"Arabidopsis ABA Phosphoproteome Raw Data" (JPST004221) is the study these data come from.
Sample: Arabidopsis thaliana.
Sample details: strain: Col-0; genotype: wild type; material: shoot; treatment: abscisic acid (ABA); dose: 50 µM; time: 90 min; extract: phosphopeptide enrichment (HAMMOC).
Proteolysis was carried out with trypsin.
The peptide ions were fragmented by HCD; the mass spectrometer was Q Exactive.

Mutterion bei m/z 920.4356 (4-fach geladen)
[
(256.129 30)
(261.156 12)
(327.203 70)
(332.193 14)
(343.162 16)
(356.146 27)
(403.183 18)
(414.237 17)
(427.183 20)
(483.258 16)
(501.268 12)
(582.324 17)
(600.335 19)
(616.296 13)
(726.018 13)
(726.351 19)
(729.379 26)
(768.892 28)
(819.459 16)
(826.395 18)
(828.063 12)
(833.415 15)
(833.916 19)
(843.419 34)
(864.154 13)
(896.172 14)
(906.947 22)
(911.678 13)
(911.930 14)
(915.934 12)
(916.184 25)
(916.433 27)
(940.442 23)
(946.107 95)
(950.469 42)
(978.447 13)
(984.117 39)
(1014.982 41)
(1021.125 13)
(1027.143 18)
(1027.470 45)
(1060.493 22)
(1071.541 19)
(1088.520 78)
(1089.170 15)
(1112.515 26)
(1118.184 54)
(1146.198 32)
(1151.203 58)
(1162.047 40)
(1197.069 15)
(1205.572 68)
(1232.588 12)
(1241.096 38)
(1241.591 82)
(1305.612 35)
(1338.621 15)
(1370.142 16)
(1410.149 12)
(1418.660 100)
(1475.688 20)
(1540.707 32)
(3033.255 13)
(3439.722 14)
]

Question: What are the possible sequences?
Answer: VQVSSVENPEEASFFESFEGAHSLHDLSSSIANK, 0.99

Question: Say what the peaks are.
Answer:
261.156,y2
332.193,y3
819.459,y8
1071.541,y10
768.892,y15++
833.415,y16++
906.947,y17++
950.469,y18++
1014.982,y19++
1088.520,y20++
726.018,y20+++
1162.047,y21++
1205.572,y22++
1241.096,y23++
1305.612,y24++
1370.142,y25++
1418.660,y26++
946.107,y26+++
1475.688,y27++
984.117,y27+++
1027.143,y28+++
1089.170,y30+++
1118.184,y31+++
1151.203,y32+++
327.203,b3
414.237,b4
501.268,b5
600.335,b6
729.379,b7
843.419,b8
1197.069,y22-NH3++
1232.588,y23-NH3++
1410.149,y26-NH3++
483.258,b5-H2O
582.324,b6-H2O
826.395,b8-NH3
1338.621,b13-H2O
915.934,precursor-H2O++++
916.184,precursor-NH3++++
343.162,int VEN
356.146,int PEE
403.183,int SSVE
427.183,int PEEA
726.351,y20+++ iso1
833.916,y16++ iso1
916.433,precursor-NH3++++ iso1
1027.470,y28+++ iso1
1241.591,y23++ iso1